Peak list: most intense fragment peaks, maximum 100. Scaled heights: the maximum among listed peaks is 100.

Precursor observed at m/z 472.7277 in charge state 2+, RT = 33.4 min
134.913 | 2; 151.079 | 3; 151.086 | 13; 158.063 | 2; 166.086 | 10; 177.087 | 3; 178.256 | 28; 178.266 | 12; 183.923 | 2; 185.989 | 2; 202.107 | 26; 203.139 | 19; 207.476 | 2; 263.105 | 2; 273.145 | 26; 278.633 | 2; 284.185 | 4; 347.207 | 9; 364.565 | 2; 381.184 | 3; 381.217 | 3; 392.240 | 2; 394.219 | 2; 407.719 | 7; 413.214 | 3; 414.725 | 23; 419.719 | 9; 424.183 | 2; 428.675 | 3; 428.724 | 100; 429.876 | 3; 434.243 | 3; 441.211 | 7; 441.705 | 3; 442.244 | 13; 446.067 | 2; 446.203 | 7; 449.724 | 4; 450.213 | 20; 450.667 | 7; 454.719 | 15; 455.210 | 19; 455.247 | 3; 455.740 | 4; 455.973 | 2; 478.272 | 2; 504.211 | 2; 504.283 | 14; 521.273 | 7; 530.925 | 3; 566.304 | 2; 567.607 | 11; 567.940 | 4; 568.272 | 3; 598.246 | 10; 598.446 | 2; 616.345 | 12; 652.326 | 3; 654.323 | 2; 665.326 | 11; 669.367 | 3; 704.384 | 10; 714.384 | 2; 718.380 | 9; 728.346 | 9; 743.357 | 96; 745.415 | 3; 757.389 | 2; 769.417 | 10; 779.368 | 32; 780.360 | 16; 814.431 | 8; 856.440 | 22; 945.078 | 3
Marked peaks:
166.09: y1 +F
424.18: y4 +GSN
598.25: y6 +SS
347.21: b3 +KAF
434.24: b4 +S
521.27: b5 +S
665.33: b7 +GS
779.37: b8 +N
263.11: y2-17
381.18: b8-18^2
Plausible peptides:
* KAFSSGSNF | 90%
Molecular formula: C42H61N11O14
Calculated mass: 943.4399 Da
Error: +1.0 ppm
Intensity explained: 12%
Bond coverage: 5 of 8
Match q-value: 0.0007
Protein match: Zinc finger protein 566 (ZNF566, Q969W8)
Protein's organism: Homo sapiens

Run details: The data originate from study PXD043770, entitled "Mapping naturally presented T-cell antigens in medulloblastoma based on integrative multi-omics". Derived from Homo sapiens. Conditions of this sample: material: brain tumor tissue; clinical group: medulloblastoma; extract: HLA class I immunoprecipitation (W6/32). Keep in mind that nobody digested this sample with a protease before measuring it. Acquired on Orbitrap Fusion Lumos with CID.